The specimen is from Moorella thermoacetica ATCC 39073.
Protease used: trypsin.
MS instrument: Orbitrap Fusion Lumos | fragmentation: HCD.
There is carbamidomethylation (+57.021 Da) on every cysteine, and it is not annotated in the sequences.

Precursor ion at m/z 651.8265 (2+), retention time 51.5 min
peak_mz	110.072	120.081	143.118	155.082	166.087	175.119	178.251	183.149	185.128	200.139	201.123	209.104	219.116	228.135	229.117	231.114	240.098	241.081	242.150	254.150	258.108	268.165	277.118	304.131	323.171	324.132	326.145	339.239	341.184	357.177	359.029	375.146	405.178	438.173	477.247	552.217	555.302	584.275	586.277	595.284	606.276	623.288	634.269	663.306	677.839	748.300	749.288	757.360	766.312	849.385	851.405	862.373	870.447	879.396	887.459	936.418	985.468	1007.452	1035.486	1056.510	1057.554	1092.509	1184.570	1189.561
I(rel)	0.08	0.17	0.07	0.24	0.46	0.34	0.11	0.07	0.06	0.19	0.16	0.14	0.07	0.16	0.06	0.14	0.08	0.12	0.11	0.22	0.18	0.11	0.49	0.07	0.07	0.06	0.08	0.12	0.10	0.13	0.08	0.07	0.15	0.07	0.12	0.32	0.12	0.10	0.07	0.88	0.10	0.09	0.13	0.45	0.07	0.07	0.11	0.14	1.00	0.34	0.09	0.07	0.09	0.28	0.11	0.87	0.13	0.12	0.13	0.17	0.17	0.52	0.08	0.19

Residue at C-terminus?
Residue: arginine (R).

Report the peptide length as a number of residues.
Its length is 12 residues.

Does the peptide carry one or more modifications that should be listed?
None to report.

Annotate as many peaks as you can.
| m/z | ion |
|---|---|
| 175.119 | y1 |
| 183.149 | a2 |
| 254.150 | internal PGV |
| 268.165 | b3 |
| 341.184 | internal PGVS |
| 477.247 | y4 |
| 586.277 | y11-18(2+) |
| 595.284 | y11(2+) |
| 663.306 | y6 |
| 849.385 | y7 |
| 936.418 | y8 |
| 1035.486 | y9 |
| 1092.509 | y10 |
| 1189.561 | y11 |

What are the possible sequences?
IPGVSWGESSQR
Estimated probability: 99%
Also possible: nothing close
Looks chimeric with: DGGGQAIAVQADISDHTAAR, charge 3, m/z 651.65; its peaks: y5 555.302, y7 757.360, y8 870.447, y9 985.468, y10 1056.510, y11 1184.570